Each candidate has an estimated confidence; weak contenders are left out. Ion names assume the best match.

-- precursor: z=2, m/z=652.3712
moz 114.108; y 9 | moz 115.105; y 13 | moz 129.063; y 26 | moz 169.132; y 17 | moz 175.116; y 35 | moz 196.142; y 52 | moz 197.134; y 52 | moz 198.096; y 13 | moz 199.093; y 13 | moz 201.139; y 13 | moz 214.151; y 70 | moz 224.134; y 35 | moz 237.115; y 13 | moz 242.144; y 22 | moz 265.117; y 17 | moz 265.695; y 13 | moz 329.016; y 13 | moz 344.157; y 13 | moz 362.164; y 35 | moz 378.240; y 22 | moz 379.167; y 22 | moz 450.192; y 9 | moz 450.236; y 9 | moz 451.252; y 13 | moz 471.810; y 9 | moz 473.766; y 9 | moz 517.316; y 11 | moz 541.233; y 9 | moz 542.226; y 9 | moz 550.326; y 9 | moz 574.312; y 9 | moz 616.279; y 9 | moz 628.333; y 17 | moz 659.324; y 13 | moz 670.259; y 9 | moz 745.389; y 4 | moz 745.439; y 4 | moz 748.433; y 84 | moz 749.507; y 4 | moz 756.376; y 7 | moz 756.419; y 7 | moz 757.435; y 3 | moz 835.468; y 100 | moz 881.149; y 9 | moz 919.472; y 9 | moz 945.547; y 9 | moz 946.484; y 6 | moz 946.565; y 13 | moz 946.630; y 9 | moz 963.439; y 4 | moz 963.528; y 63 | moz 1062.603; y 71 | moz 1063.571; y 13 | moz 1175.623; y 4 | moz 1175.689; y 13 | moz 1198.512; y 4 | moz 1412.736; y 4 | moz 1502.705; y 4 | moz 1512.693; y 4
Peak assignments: y1 +R (175.116), y4 +YIV (550.326), y6 +PT (748.433), y7 +S (835.468), y8 +Q (963.528), y9 +V (1062.603), y10 +I (1175.689), b2 +QI (242.144), y8-H2O (945.547), y8-NH3 (946.484), y8-NH3++ (473.766), b2-H2O (224.134), b4-H2O (451.252), a2 (214.151), int(TY) (265.117)
Candidates, best first:
- QIVQSPTYIVR (0.99)
Mods: none
Monoisotopic mass: 1302.7296 Da
Matched intensity: 50%
Bonds covered: 7 of 10
Protein match: Peptidase A1 (COLO4_20668, A0A1R3IXS2)
Organism: Corchorus olitorius
Neutral mass: 1302.728 Da
Residues the ladder does not order: P6-T7, Y8-V10

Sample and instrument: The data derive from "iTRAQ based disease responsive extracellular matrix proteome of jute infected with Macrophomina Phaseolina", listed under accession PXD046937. The sample was obtained from Corchorus olitorius. Experimental condition: run type: fraction series; material: seedling extracellular matrix; extract: CaCl2-extracted cell wall proteins; itraq mix: uninfected control (114), Macrophomina phaseolina infected 24 h (115), 48 h (116), 96 h (117); fraction: SCX fraction 8. The peptides come from proteins digested with trypsin. MS used: TripleTOF 6600.